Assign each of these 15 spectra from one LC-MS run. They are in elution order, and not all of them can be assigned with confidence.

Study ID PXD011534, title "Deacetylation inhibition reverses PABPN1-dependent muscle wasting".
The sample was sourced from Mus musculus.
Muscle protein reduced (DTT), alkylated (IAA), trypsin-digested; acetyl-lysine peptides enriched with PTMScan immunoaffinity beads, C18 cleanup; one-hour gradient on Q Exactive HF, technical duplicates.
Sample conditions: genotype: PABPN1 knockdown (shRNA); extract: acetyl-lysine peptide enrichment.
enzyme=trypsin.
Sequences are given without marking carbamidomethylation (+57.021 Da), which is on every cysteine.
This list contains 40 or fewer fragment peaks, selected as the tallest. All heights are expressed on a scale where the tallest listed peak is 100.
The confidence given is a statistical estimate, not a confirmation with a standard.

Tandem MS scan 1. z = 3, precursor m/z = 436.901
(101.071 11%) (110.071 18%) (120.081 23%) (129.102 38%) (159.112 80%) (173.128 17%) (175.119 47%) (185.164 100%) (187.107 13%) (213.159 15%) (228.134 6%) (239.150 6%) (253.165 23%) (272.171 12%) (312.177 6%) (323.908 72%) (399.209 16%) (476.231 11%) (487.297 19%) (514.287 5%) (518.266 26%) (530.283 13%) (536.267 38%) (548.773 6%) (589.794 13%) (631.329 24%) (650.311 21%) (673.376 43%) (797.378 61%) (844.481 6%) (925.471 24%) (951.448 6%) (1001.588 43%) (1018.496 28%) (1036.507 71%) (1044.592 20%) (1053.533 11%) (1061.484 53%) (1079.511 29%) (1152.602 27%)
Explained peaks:
y1: 175.12
y2: 312.18
y3: 399.21
y4: 536.27
y5: 650.31
y6: 797.38
b2: 213.16
a2: 185.16
immonium Q: 101.07
immonium H: 110.07
immonium F: 120.08
Rank 1: LVQK[Acetyl]FNHSHR via the M+1 peak
Chance of being right: 80%
Lower-ranked matches: LVQ[Deamidated]K[Acetyl]FNHSHR (prob. 15%)
A deamidated peptide is hard to tell from a heavier isotope of the unmodified one.

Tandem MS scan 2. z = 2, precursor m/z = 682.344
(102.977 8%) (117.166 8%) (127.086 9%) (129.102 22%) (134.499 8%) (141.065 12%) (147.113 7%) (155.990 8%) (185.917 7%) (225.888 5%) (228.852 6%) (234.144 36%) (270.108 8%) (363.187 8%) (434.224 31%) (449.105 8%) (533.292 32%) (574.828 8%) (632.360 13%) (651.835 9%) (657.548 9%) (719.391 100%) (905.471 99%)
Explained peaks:
y1: 147.11
y2: 234.14
y3: 363.19
y4: 434.22
y5: 533.29
y6: 632.36
y7: 719.39
y8: 905.47
y1-H2O: 129.10
b2-H2O: 141.07
b3-H2O: 270.11
Rank 1: GTEK[Acetyl]WSVVAESK via the M+1 peak
Chance of being right: 99%
Matched intensity: 80%; Bonds covered: 8 of 11

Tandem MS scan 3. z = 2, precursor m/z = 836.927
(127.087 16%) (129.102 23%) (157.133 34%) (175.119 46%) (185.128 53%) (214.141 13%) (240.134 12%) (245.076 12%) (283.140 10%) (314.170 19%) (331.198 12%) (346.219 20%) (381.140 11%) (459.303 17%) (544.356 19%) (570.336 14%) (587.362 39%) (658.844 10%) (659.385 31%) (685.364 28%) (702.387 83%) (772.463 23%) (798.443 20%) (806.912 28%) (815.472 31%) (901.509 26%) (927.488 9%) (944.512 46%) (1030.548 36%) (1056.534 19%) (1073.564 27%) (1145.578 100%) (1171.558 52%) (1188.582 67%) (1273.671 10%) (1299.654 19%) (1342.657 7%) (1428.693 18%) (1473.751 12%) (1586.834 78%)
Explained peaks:
y1: 175.12
y3: 459.30
y5: 702.39
y6: 815.47
y7: 944.51
b2: 185.13
b3: 314.17
y5-NH3: 685.36
y6-NH3: 798.44
y7-NH3: 927.49
y11-NH3: 1342.66
a2: 157.13
Rank 1: ALEEANTELENK[Carbamyl]IR
Chance of being right: 85%
Matched intensity: 34%; Bonds covered: 7 of 13

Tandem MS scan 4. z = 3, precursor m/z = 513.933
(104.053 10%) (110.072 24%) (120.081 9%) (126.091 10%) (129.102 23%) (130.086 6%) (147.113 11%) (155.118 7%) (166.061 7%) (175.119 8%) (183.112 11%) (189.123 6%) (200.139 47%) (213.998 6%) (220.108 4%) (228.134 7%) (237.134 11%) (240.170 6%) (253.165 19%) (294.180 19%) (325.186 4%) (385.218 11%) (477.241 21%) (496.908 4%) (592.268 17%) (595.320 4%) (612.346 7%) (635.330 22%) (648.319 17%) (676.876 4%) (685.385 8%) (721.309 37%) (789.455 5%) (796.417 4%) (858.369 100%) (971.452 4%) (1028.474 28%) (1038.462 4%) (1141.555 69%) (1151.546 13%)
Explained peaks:
y1: 175.12
y4: 477.24
y5: 592.27
y6: 721.31
y7: 858.37
y8: 971.45
y9: 1028.47
y10: 1141.56
b2: 228.13
a2: 200.14
immonium H: 110.07
immonium K(ac)-NH3: 126.09
Rank 1: NLK[Acetyl]LGIHEDSTNR via the M+1 peak
Chance of being right: 99%
Matched intensity: 58%; Bonds covered: 9 of 12

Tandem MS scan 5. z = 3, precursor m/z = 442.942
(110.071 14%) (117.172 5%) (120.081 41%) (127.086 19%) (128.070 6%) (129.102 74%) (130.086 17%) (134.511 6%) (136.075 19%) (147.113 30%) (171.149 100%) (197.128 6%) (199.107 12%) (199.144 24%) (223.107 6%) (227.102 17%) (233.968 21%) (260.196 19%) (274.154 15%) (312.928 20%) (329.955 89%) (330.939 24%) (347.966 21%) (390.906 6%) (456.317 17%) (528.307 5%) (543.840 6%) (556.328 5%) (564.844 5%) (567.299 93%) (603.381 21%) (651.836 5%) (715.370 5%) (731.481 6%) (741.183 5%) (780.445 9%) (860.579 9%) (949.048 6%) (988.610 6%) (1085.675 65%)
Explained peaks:
y1: 147.11
y2: 260.20
y4: 456.32
y5: 603.38
y6: 731.48
b2: 199.14
y1-H2O: 129.10
y1-NH3: 130.09
a2: 171.15
immonium F: 120.08
Rank 1: VVPEK[Acetyl]KFPVIK via the M+1 peak
Chance of being right: 85%
Lower-ranked matches: VVPEKK[Acetyl]FPVIK via the M+1 peak (prob. 5%)
Localization is not certain.
Matched intensity: 40%; Bonds covered: 6 of 10

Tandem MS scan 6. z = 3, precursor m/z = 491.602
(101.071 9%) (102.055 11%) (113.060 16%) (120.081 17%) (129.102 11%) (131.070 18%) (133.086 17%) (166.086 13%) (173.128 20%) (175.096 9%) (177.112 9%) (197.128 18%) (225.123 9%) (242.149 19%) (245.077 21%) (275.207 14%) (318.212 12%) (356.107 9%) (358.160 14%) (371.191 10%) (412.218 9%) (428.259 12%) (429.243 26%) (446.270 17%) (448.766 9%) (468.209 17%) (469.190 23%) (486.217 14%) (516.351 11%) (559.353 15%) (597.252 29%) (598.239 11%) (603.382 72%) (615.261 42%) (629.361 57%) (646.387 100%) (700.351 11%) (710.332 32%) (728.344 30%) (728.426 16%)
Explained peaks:
y2: 318.21
y3: 446.27
y4: 559.35
y5: 646.39
b2: 242.15
b3: 371.19
b4: 486.22
b5: 615.26
b6: 728.34
y1-H2O: 129.10
y3-H2O: 428.26
y3-NH3: 429.24
y5-NH3: 629.36
y6-NH3: 728.43
b2-NH3: 225.12
b4-H2O: 468.21
b4-NH3: 469.19
b5-H2O: 597.25
b5-NH3: 598.24
b6-H2O: 710.33
a1: 101.07
a6: 700.35
ED internal: 245.08
LED internal: 358.16
immonium E: 102.06
Rank 1: QLEDELVSLQK[Carbamyl]K
Chance of being right: 85%
Matched intensity: 68%; Bonds covered: 9 of 11

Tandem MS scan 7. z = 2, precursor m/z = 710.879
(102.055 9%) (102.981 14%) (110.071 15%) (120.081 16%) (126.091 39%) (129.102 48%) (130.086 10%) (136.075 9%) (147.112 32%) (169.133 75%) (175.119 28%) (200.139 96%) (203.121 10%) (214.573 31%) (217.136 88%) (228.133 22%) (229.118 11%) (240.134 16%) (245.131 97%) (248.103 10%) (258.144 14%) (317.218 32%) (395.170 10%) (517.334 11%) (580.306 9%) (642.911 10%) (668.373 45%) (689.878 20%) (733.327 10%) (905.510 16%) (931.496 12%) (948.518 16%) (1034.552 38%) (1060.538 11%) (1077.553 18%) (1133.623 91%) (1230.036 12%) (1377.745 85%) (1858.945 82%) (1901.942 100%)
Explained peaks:
y1: 147.11
y4: 517.33
b2: 245.13
b6: 733.33
y1-H2O: 129.10
y1-NH3: 130.09
y2-H2O: 258.14
a2: 217.14
immonium E: 102.06
immonium K(ac)-NH3: 126.09
Rank 1: LMVEMEK[Acetyl]KLEK via the M+1 peak
Chance of being right: 55%
Lower-ranked matches: [Acetyl]-LMVEMEKKLEK via the M+1 peak (prob. 5%)
Localization is not certain.

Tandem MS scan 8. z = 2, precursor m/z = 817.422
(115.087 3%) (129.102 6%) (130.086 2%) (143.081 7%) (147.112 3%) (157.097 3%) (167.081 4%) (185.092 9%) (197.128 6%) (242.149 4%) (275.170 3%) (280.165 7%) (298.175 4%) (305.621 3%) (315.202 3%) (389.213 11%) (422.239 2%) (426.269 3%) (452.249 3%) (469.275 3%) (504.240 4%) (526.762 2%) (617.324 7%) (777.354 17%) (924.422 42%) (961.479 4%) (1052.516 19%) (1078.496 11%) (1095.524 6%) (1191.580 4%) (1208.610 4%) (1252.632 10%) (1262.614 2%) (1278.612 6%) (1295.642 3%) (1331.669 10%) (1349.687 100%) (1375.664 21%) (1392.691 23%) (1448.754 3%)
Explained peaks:
y1: 147.11
y3: 275.17
y4: 389.21
y5: 504.24
y6: 617.32
y7: 777.35
y8: 924.42
y9: 1095.52
y10: 1208.61
y11: 1295.64
y12: 1392.69
b2: 143.08
b3: 242.15
y1-H2O: 129.10
y1-NH3: 130.09
y9-NH3: 1078.50
y10-NH3: 1191.58
y11-NH3: 1278.61
y12-NH3: 1375.66
a2: 115.09
PS-CO internal: 157.10
PS-H2O internal: 167.08
PS internal: 185.09
VP internal: 197.13
PSI-H2O internal: 280.17
PSI internal: 298.18
PSIK[Carbamyl] internal: 469.28
Rank 1: AAVPSIK[Carbamyl]FCLDNGAK
Chance of being right: 90%
Matched intensity: 58%; Bonds covered: 12 of 14

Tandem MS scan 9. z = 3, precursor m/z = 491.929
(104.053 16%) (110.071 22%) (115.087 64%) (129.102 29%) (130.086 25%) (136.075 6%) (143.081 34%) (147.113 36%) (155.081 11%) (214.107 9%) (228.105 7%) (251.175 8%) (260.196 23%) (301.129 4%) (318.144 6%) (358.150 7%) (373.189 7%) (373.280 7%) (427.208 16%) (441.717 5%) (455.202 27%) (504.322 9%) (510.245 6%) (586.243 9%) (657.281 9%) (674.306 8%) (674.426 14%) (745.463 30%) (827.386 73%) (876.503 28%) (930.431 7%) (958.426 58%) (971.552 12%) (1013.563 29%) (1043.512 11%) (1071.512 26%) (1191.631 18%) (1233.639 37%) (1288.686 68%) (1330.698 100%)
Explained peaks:
y1: 147.11
y2: 260.20
y3: 373.28
y4: 504.32
y5: 674.43
y6: 745.46
y7: 876.50
y8: 1013.56
y10: 1233.64
y11: 1330.70
b2: 143.08
y1-H2O: 129.10
y1-NH3: 130.09
a2: 115.09
PG internal: 155.08
YH internal: 301.13
PGY internal: 318.14
GYH internal: 358.15
MAK[Acetyl] internal: 373.19
PGYH internal: 455.20
HMAK[Acetyl] internal: 510.25
PGYHM internal: 586.24
PGYHMA internal: 657.28
immonium M: 104.05
immonium H: 110.07
immonium Y: 136.08
Rank 1: AAPGYHMAK[Acetyl]MIIK via the M+1 peak
Chance of being right: 99%
Matched intensity: 65%; Bonds covered: 10 of 12

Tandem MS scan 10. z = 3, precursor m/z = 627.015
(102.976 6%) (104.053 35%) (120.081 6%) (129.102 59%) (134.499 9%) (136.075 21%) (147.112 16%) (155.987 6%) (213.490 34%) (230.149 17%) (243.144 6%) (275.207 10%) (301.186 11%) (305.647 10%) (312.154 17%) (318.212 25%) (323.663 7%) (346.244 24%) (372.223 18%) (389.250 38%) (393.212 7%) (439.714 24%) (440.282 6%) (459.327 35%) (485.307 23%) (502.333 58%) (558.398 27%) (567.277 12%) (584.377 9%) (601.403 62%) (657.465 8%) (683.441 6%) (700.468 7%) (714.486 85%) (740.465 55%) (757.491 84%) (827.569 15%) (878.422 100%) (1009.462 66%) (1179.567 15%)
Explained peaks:
y1: 147.11
y2: 318.21
y3: 389.25
y4: 502.33
y5: 601.40
y6: 700.47
y7: 757.49
b2: 230.15
b3: 393.21
b5: 567.28
b8: 878.42
b8^2: 439.71
b9: 1009.46
b11: 1179.57
y1-H2O: 129.10
y2-NH3: 301.19
y3-NH3: 372.22
y4-NH3: 485.31
y5-NH3: 584.38
y6-NH3: 683.44
y7-NH3: 740.47
b6-H2O^2: 323.66
AK[Carbamyl] internal: 243.14
PVD internal: 312.15
immonium M: 104.05
immonium Y: 136.08
Rank 1: TKYSSPVDMLGVVLAK[Carbamyl]K
Chance of being right: 90%
Matched intensity: 74%; Bonds covered: 12 of 16

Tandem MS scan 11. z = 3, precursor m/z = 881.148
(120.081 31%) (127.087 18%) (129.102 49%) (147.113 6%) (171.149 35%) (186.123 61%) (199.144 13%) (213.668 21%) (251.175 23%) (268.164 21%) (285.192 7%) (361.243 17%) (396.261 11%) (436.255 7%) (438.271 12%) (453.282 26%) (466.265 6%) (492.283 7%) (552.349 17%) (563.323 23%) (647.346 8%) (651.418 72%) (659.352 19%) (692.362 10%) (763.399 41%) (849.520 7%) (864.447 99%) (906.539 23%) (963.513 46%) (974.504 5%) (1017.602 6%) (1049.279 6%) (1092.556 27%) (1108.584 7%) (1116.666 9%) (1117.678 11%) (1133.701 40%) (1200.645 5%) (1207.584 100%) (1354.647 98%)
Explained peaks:
y1: 147.11
y3: 361.24
y4: 492.28
y5: 563.32
y6: 692.36
y7: 763.40
y8: 864.45
y9: 963.51
y10: 1092.56
y11: 1207.58
y12: 1354.65
b2: 199.14
b7: 651.42
b9: 849.52
b10: 906.54
b12: 1116.67
y1-H2O: 129.10
a2: 171.15
GK internal: 186.12
PGI internal: 268.16
VGK internal: 285.19
KPGI internal: 396.26
GPIK[Acetyl] internal: 438.27
PGIPT internal: 466.27
immonium F: 120.08
b12+i: 1117.68
Rank 1: VVGKPGIPTGPIK[Acetyl]FDEVTAEAMTLK via the M+1 peak
Chance of being right: 99%
Matched intensity: 80%; Bonds covered: 16 of 24

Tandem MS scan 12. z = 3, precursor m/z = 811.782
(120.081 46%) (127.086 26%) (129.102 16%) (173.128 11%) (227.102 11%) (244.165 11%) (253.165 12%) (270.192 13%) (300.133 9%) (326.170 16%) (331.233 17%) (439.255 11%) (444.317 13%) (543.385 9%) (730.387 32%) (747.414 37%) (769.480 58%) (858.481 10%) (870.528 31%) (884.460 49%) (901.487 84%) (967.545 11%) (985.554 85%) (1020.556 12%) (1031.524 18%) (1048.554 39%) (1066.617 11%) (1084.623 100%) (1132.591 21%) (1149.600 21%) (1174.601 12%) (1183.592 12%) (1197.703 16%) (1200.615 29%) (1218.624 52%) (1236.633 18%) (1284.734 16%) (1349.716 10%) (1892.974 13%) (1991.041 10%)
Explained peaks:
y3: 331.23
y4: 444.32
y5: 543.39
y7: 769.48
y8: 870.53
y9: 985.55
y10: 1084.62
y11: 1197.70
y12: 1284.73
b2: 270.19
b6: 730.39
b7: 901.49
b8: 1048.55
b9: 1149.60
b10: 1236.63
b11: 1349.72
y1-H2O: 129.10
y9-H2O: 967.55
y10-H2O: 1066.62
b2-NH3: 253.17
b2-NH3^2: 127.09
b7-NH3: 884.46
b8-NH3: 1031.52
b10-H2O: 1218.62
a8: 1020.56
PE internal: 227.10
PEV internal: 326.17
PEVI internal: 439.26
immonium F: 120.08
Rank 1: IRPEAYK[Carbamyl]FTSIVDTPEVILAK
Chance of being right: 90%
Matched intensity: 83%; Bonds covered: 13 of 20

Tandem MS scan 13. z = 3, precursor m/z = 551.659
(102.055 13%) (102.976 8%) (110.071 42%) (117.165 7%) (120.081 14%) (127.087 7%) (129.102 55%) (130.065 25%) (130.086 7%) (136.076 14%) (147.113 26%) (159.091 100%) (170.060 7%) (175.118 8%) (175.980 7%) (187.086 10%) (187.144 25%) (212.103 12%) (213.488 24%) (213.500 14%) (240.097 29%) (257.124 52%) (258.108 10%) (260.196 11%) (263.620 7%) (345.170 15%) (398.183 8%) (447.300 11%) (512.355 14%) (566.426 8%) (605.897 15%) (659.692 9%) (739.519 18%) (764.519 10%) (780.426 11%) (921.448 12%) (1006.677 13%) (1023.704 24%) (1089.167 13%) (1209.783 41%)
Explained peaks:
y1: 147.11
y2: 260.20
y3^2: 187.14
y6: 739.52
b2: 258.11
y1-H2O: 129.10
y1-NH3: 130.09
b2-H2O: 240.10
a1: 102.06
immonium W: 159.09
Rank 1: EQWWLK[Acetyl]LRPILK via the M+1 peak
Chance of being right: 70%

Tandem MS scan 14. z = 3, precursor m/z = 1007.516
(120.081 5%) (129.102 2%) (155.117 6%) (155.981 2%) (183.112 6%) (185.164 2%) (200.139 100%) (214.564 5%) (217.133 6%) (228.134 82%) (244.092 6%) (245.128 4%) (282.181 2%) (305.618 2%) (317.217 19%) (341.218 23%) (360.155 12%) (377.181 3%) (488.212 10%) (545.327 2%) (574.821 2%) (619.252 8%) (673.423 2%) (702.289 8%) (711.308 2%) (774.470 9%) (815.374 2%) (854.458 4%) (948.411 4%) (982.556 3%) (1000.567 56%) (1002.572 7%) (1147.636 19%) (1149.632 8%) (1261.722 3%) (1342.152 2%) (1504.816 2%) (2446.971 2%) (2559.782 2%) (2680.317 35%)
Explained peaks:
y2: 317.22
y4: 545.33
y5: 673.42
y6: 774.47
y8: 1000.57
y9: 1147.64
b2: 228.13
b3: 341.22
y1-H2O: 129.10
y8-H2O: 982.56
a2: 200.14
PF-CO internal: 217.13
DQ internal: 244.09
PF internal: 245.13
PFD internal: 360.16
PFDQ internal: 488.21
PFDQM internal: 619.25
immonium F: 120.08
Rank 1: NIIPFDQMTIDDLNEIFPETKLDK[Acetyl]K via the M+1 peak
Chance of being right: 80%
Lower-ranked matches: NIIPFDQMTIDDLN[Deamidated]EIFPETKLDK[Acetyl]K (prob. 10%)
A deamidated peptide is hard to tell from a heavier isotope of the unmodified one.

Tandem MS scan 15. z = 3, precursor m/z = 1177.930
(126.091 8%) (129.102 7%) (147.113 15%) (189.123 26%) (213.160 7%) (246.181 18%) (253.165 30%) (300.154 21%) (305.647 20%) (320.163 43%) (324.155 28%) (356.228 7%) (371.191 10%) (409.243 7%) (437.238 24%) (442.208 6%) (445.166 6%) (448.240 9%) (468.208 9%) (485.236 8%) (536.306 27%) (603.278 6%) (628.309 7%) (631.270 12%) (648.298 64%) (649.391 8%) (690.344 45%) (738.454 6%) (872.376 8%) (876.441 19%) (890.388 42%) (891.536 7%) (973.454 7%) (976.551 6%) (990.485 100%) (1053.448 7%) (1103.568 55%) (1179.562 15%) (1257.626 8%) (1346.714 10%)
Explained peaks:
y1: 147.11
y2: 246.18
y4: 448.24
y6: 690.34
y8: 876.44
y9: 990.49
y10: 1103.57
b3: 300.15
b4: 371.19
b5: 485.24
b6: 648.30
y1-H2O: 129.10
y9-NH3: 973.45
b5-NH3: 468.21
b6-NH3: 631.27
IV internal: 213.16
PPE internal: 324.16
PPEI internal: 437.24
NQSD internal: 445.17
PPEIV internal: 536.31
PPEIVL internal: 649.39
immonium K(ac)-NH3: 126.09
Rank 1: DALANYPNFTSVEDPPEIVLAK[Acetyl]INSVNQSDVK via the M+2 peak
Chance of being right: 85%
Matched intensity: 66%; Bonds covered: 11 of 31